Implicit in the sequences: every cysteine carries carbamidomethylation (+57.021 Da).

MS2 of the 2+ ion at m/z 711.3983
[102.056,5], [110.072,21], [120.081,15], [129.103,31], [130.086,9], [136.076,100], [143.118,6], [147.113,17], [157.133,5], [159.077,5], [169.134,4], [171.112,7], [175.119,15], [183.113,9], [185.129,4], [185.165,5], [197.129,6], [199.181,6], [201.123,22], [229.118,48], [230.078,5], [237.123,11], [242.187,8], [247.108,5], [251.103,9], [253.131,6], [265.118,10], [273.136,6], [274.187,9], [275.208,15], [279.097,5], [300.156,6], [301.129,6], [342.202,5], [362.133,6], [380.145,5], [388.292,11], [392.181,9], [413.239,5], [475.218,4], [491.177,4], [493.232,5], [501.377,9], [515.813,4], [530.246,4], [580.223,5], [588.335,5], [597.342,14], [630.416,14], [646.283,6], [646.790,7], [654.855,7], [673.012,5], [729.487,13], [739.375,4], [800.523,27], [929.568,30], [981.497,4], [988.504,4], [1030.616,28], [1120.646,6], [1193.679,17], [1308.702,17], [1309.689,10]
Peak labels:
147.113 → y1
275.208 → y2
388.292 → y3
501.377 → y4
630.416 → y5
729.487 → y6
800.523 → y7
929.568 → y8
1030.616 → y9
515.813 → y9^2
1193.679 → y10
597.342 → y10^2
1308.702 → y11
654.855 → y11^2
229.118 → b2
392.181 → b3
493.232 → b4
129.103 → y1-H2O
130.086 → y1-NH3
588.335 → y10-H2O^2
475.218 → b4-H2O
201.123 → a2
143.118 → internal AV-CO
171.112 → internal AV
237.123 → internal YT-CO
242.187 → internal LK
247.108 → internal YT-H2O
251.103 → internal DY-CO
265.118 → internal YT
279.097 → internal DY
300.156 → internal EAV
342.202 → internal VEI
362.133 → internal DYT-H2O
380.145 → internal DYT
413.239 → internal AVEI
102.056 → immonium E
136.076 → immonium Y
Ranked matches: {"IDYTEAVEILKK": 0.99}
Modifications: none
Molecular formula: C65H108N14O21
Precursor error: +0.5 ppm
Intensity explained: 75%
Cleavages seen: 11 of 11
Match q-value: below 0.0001
Protein's organism: Myxococcus xanthus
Observed mass: 1420.782 Da
Order taken from the database: none

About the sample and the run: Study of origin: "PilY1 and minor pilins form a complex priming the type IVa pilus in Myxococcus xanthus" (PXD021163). Origin (species): Myxococcus xanthus DK 1622. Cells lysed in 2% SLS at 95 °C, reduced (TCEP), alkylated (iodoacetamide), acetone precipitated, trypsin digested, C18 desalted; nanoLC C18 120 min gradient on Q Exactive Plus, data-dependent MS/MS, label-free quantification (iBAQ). Sample conditions: strain: DK1622 derivative. The proteins had been digested by trypsin.